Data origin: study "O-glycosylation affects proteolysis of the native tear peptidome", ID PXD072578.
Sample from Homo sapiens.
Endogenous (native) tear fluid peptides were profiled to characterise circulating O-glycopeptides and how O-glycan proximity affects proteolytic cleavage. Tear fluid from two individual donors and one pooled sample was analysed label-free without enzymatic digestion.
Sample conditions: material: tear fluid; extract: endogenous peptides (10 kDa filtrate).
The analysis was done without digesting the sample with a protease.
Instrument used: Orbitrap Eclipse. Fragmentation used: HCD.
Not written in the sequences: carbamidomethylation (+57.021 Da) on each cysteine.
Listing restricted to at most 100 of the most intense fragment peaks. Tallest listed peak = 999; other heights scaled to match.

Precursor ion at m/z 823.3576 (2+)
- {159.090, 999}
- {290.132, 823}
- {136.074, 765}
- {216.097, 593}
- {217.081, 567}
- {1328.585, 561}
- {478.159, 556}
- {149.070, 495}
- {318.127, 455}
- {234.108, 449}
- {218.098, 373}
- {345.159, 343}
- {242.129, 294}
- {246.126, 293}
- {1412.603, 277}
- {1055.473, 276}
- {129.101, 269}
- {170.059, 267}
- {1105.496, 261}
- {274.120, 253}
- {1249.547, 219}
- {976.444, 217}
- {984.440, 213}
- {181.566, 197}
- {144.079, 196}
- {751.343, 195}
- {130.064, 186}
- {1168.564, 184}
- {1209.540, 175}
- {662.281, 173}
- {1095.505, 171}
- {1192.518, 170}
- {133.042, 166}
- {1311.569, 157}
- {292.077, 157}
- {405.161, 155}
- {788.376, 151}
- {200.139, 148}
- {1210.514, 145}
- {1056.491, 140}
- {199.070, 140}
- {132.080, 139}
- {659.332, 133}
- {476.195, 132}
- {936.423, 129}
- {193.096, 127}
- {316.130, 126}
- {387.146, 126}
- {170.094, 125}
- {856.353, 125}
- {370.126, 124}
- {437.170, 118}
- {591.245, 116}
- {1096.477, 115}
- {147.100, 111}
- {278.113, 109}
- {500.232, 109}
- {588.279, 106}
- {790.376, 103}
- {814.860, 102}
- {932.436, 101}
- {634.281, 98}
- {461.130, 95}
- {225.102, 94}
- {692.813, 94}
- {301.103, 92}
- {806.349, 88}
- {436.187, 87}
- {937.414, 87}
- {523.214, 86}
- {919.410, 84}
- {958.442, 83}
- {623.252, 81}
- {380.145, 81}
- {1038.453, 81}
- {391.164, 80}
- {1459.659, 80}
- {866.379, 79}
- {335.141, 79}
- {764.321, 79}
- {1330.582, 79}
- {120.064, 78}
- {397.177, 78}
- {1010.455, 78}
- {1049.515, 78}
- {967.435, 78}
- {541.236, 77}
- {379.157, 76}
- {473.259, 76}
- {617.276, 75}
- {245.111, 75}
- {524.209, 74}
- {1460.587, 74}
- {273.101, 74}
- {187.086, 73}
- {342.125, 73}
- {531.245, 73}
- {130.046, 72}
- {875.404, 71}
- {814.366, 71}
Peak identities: y1 +T (120.064); y2 +N (234.108); y3 +Y (397.177); y5 +SG (541.236); y7 +WE (856.353); y8 +K (984.440); y9 +A (1055.473); y10 +L (1168.564); y11 +C (1328.585); y12 +M (1459.659); b2 +WM (318.127); b3 +C (478.159); b4 +L (591.245); b5 +A (662.281); b6 +K (790.376); b7 +W (976.444); b8 +E (1105.496); b9 +S (1192.518); b10 +G (1249.547); b11 +Y (1412.603); y2-H2O (216.097); y2-NH3 (217.081); y3-H2O (379.157); y3-NH3 (380.145); y4-H2O (436.187); y4-NH3 (437.170); y5-H2O (523.214); y8-NH3 (967.435); y9-NH3 (1038.453); y11-NH3 (1311.569); b7-H2O (958.442); a2 (290.132); a5 (634.281); precursor-H2O^2 (814.366); precursor-NH3^2 (814.860); internal AK (200.139); internal CL-CO (246.126); internal CL (274.120); internal YN (278.113); internal MC (292.077); internal WE (316.130); internal CLA (345.159); internal MCL (405.161); imm(C(cam)) (133.042); imm(Y) (136.074); imm(W) (159.090)
Sequence: WMCLAKWESGYNT
Confidence: 99%
Modified residues: only the fixed ones | Elemental formula: C74H104N18O21S2 | Error: -3.5 ppm | Matched intensity: 62% | Backbone bonds with an ion: 12 of 12 | Protein match: Lysozyme C (LYZ, P61626) | Taxon: Homo sapiens